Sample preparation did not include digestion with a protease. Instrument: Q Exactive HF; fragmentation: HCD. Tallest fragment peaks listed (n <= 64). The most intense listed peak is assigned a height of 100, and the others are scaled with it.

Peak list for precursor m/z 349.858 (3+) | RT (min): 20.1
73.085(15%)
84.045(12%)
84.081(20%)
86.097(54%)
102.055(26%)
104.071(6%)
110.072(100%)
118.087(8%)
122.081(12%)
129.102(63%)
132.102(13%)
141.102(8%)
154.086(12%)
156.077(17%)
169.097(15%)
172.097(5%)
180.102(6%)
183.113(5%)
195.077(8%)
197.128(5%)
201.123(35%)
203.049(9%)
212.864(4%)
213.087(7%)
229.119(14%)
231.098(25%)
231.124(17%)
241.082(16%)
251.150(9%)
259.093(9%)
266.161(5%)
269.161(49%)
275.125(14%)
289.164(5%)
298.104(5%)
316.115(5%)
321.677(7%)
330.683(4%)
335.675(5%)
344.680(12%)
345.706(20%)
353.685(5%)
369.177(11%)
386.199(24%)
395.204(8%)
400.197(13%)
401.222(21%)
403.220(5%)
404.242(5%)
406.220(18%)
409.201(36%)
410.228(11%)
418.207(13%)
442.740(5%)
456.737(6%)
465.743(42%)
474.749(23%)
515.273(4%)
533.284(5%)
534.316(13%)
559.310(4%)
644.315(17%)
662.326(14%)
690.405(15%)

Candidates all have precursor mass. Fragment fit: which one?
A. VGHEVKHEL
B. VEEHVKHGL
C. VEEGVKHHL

Best fit: C

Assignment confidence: confident
Matched peaks:
mz,ion
110.072,imm. H
86.097,imm. L/I
269.161,y2
465.743,y8-H2O^2
201.123,a2
102.055,imm. E
231.098,internal EE-CO
474.749,y8^2
401.222,y7-H2O^2
345.706,y6^2
84.081,imm. K-NH3
406.220,y3
241.082,internal EE-H2O
690.405,y6
229.119,b2
275.125,internal HH
534.316,y4
132.102,y1
84.045,imm. E-H2O
410.228,y7^2
251.150,y2-H2O
259.093,internal EE
321.677,b6^2
403.220,internal KHH
316.115,internal EEG
266.161,internal KH
298.104,internal EEG-H2O